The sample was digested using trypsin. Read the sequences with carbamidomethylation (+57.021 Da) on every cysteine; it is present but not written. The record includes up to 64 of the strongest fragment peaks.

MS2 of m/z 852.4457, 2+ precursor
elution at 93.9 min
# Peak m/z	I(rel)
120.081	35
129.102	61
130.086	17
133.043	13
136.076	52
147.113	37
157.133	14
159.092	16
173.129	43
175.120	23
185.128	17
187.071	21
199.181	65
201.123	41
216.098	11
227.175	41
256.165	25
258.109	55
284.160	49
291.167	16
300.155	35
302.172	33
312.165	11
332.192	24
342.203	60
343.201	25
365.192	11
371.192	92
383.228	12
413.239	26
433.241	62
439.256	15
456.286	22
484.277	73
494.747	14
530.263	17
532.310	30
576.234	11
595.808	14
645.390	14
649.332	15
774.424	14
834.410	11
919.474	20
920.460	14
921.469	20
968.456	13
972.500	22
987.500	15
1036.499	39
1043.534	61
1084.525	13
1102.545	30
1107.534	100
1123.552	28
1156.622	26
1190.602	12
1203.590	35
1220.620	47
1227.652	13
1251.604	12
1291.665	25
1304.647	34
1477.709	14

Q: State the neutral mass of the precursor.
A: Using (m/z − 1.00728) × 2, the mass is 1702.877 Da.

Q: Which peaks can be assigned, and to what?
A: 129.10: y1-H2O | 130.09: y1-NH3 | 147.11: y1 | 199.18: a2 | 227.18: b2 | 256.17: internal-AAI | 258.11: internal-DAA | 300.16: internal-LDA | 332.19: y3 | 342.20: b3 | 371.19: internal-LDAA | 413.24: b4 | 433.24: y4 | 484.28: b5 | 532.31: y5 | 645.39: y6 | 921.47: y8 | 972.50: y9-CH4SO | 1036.50: y9 | 1043.53: y10-CH4SO | 1107.53: y10 | 1156.62: y11-CH4SO | 1203.59: y11-NH3 | 1220.62: y11 | 1227.65: y12-CH4SO | 1291.67: y12 | 1477.71: y14

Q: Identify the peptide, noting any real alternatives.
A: LLDAAIADM[+15.9949]ELVTGQK
Probability correct: 99%
Not ruled out: n/a